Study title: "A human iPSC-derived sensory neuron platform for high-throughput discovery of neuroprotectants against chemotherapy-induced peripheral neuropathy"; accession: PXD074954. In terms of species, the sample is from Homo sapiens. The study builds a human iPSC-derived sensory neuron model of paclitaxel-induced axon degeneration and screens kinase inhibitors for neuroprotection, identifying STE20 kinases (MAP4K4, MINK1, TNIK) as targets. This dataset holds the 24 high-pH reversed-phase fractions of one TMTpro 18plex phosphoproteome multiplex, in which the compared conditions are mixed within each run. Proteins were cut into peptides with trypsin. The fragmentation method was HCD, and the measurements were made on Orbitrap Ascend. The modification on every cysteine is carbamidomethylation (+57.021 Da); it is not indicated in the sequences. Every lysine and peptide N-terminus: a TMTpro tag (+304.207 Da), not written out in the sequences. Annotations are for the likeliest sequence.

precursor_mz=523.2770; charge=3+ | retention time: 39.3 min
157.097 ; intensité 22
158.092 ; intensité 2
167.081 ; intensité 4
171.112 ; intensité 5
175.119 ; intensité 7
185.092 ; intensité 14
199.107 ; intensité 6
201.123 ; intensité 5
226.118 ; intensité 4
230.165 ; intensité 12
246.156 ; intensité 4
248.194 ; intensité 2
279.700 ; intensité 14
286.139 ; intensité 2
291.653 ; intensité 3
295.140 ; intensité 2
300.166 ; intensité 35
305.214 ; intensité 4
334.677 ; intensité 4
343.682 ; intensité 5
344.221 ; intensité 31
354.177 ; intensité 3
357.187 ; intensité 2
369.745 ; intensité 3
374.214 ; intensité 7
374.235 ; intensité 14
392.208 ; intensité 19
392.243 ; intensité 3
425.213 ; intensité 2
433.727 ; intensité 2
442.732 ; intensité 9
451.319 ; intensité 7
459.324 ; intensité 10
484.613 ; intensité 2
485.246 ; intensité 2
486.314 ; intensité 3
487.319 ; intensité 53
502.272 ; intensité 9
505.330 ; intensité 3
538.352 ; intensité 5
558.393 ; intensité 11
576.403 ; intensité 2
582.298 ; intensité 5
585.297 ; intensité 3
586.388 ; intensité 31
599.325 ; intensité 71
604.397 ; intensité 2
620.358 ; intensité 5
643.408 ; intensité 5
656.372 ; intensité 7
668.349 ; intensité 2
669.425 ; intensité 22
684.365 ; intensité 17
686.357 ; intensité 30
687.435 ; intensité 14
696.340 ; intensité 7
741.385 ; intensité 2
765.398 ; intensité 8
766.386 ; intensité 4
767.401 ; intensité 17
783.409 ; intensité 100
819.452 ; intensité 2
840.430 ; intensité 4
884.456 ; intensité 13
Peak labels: 783.409 -> y7, 599.325 -> y5, 487.319 -> b2-H3PO4, 300.166 -> y5^2+, 586.388 -> b3-H3PO4, 686.357 -> y6, 157.097 -> internal-PS-CO, 392.208 -> y7^2+, 684.365 -> b3, 767.401 -> b4-H2O, 687.435 -> b4-H3PO4, 185.092 -> internal-PS, 884.456 -> y8, 502.272 -> y4, 442.732 -> y8^2+, 765.398 -> y7-H2O, 175.119 -> y1, 374.214 -> y3, 656.372 -> a3, 199.107 -> internal-TP, 201.123 -> internal-VT, 582.298 -> y5-NH3, 343.682 -> y6^2+, 171.112 -> internal-TP-CO, 167.081 -> internal-PS-H2O, 226.118 -> internal-PQ, 305.214 -> intact tag, 334.677 -> y6-H2O^2+, 246.156 -> y2, 766.386 -> y7-NH3, 354.177 -> internal-PQQ, 585.297 -> b2, 291.653 -> y5-NH3^2+, 286.139 -> internal-TPS, 668.349 -> y6-H2O, 425.213 -> internal-PQQA, 485.246 -> y4-NH3, 357.187 -> y3-NH3, 433.727 -> y8-H2O^2+, 158.092 -> y1-NH3
Hits:
- S[+79.9663]LVTPSPQQAR (99%)
Monoisotopic mass: 1566.8092 Da
Share of listed intensity explained: 76%
Bond coverage: 9 of 10
Protein: Isoform 2 of Mitochondrial fission factor (MFF, Q9GZY8-2)
Organism: Homo sapiens
Measured neutral mass: 1566.809 Da
Peptide ends: one end was not made by the enzyme
Residues the ladder does not order: S1-L2